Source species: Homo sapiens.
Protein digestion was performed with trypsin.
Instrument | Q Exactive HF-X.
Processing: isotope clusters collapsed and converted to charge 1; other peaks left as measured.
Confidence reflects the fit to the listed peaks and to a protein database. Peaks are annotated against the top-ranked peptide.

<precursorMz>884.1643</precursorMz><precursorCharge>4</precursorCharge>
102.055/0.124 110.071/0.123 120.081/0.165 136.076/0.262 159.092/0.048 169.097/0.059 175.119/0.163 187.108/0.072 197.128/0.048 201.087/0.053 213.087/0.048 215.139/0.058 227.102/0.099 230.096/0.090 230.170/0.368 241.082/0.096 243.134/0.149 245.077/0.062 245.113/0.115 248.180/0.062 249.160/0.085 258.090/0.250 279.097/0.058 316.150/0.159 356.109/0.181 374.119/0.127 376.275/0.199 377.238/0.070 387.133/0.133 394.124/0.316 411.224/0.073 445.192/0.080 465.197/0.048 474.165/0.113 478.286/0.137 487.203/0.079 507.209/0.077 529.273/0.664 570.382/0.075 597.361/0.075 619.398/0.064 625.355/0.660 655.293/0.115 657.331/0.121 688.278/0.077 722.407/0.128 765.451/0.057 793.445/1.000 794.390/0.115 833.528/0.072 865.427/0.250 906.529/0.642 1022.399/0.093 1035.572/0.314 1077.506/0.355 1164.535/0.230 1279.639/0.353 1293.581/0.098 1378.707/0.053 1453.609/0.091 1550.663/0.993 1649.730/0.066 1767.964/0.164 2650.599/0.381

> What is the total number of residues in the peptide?
It contains 29 residues.

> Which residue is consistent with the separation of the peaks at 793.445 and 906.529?
Difference 113.084, in line with leucine or isoleucine (L/I) (residue mass 113.084).

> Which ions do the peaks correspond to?
175.12 [y1 +R] | 529.27 [y5] | 657.33 [y6 +Q] | 794.39 [y7 +H] | 865.43 [y8 +A] | 1077.51 [y10 +PD] | 1164.54 [y11 +S] | 1293.58 [y12 +E] | 1453.61 [y13 +C[Carbamidomethyl]] | 1550.66 [y14 +P] | 1649.73 [y15 +V] | 377.24 [b1 +[TMT6plex]-F] | 478.29 [b2 +T] | 625.36 [b3 +F] | 722.41 [b4 +P] | 793.45 [b5 +A] | 906.53 [b6 +L] | 1035.57 [b7 +E] | 1279.64 [b9 +ED] | 1378.71 [b10 +V] | 597.36 [a3] | 765.45 [a5] | 169.10 [internal PA] | 197.13 [internal VP] | 201.09 [internal AE] | 213.09 [internal PD] | 215.14 [internal LE-CO] | 230.10 [internal PC[Carbamidomethyl]-CO] | 243.13 [internal LE] | 245.08 [internal ED] | 258.09 [internal PC[Carbamidomethyl]] | 279.10 [internal YD] | 356.11 [internal EED-H2O] | 374.12 [internal EED] | 387.13 [internal PC[Carbamidomethyl]E] | 394.12 [internal YDD] | 411.22 [internal PALE] | 474.17 [internal PC[Carbamidomethyl]ES] | 487.20 [internal LEED] | 507.21 [internal IYDD] | 655.29 [internal PALEED] | 102.06 [imm E] | 110.07 [imm H] | 120.08 [imm F] | 136.08 [imm Y] | 230.17 [cleaved tag]

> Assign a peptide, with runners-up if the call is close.
[TMT6plex]-FTFPALEEDVIYDDVPC[Carbamidomethyl]ESPDAHQPGAER
ID confidence: confident